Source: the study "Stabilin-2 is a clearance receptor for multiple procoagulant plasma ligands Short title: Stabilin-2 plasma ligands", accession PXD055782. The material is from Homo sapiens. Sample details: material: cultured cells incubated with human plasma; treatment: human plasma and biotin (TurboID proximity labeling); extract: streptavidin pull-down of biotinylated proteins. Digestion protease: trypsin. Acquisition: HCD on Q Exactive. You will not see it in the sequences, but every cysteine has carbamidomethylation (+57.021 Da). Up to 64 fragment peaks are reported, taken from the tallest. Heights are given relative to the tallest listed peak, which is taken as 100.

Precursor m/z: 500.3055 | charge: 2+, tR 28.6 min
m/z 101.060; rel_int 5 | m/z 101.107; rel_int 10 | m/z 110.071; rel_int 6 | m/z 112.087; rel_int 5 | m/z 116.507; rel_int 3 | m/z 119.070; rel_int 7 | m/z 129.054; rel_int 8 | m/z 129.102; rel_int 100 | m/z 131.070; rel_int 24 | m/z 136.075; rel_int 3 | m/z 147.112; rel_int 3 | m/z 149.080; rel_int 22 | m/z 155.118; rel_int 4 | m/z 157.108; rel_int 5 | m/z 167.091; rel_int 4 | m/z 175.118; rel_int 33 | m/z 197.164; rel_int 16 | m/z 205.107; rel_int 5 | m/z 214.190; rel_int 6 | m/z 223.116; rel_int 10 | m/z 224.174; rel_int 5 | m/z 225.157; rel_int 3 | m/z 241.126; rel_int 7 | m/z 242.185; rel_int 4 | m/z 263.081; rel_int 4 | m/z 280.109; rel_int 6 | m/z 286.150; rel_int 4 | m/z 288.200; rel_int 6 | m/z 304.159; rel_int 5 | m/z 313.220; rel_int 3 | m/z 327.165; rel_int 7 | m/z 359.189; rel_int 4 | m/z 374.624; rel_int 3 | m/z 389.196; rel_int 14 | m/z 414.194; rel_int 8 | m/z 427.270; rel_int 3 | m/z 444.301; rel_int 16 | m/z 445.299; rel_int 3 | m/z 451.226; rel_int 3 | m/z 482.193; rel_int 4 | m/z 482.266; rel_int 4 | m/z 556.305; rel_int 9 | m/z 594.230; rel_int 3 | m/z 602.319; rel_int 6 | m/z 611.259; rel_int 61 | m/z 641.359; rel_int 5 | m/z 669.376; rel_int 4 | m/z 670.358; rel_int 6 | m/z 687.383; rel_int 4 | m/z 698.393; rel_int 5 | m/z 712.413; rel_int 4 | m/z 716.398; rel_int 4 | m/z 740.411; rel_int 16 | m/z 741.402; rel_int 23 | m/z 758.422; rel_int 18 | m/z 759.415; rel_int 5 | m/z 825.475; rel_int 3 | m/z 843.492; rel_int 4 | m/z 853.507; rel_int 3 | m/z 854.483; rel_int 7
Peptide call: KIAAGDRLR, probability 0.99
Monoisotopic mass: 998.5985 Da
Mass error: -2.1 ppm
Matched intensity: 33%
Backbone bonds with an ion: 5 of 8
Protein: UDP-glucose:glycoprotein glucosyltransferase 1 (UGGT1, Q9NYU2)
Residues: 1427-1435
Precursor neutral mass: 998.596 Da
Residues whose order the peaks leave open: K1-I2, A4-D6
Identified fragments:
175.118	y(1)
288.200	y(2)
444.301	y(3)
687.383	y(6)
758.422	y(7)
242.185	b(2)
313.220	b(3)
556.305	b(6)
712.413	b(7)
157.108	y(1)-H2O
427.270	y(3)-NH3
669.376	y(6)-H2O
670.358	y(6)-NH3
740.411	y(7)-H2O
741.402	y(7)-NH3
853.507	y(8)-H2O
854.483	y(8)-NH3
224.174	b(2)-H2O
225.157	b(2)-NH3
101.107	a(1)
214.190	a(2)
112.087	Imm-R-NH3